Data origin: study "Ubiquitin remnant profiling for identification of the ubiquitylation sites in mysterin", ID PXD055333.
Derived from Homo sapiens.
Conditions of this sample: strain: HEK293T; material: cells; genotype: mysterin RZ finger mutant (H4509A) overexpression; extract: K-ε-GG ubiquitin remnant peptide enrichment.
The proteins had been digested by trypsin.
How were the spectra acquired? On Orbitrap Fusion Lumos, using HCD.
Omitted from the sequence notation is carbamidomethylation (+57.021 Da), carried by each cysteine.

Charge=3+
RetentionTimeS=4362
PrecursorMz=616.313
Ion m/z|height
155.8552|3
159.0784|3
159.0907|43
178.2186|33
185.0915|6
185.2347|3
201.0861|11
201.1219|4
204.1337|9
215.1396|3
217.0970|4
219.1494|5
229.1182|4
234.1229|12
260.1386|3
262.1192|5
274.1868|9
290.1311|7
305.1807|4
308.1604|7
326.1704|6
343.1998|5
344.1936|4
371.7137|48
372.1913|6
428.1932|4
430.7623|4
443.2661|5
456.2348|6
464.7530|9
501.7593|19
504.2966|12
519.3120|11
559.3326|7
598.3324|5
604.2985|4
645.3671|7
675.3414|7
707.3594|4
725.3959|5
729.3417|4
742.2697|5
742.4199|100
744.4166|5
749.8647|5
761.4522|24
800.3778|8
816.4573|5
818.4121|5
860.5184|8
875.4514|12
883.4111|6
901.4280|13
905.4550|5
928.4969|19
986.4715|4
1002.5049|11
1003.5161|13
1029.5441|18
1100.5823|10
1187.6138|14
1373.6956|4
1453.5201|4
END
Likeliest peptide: QTLMWSATWPK[GG]EVR
Reliability: firm
PTMs: a diglycine remnant of ubiquitin on K11 | Chemical formula: C83H127N23O23S | Share of listed intensity explained: 50% | Bond coverage: 9 of 13 | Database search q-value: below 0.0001 | Observed mass: 1845.917 Da | Residues whose order the peaks leave open: Q1-L3, K11-E12, V13-R14
Assigned peaks: 159.0907: Imm-W | 201.1219: internal EV-CO | 215.1396: internal TL | 229.1182: internal EV | 274.1868: y2 | 326.1704: b3-NH3 | 343.1998: b3 | 371.7137: y5^2 | 464.7530: y6^2 | 645.3671: y4 | 725.3959: y5-NH3 | 729.3417: b6-H2O | 742.4199: y5 | 800.3778: b7-H2O | 901.4280: b8-H2O | 928.4969: y6 | 1029.5441: y7 | 1100.5823: y8 | 1187.6138: y9 | 1373.6956: y10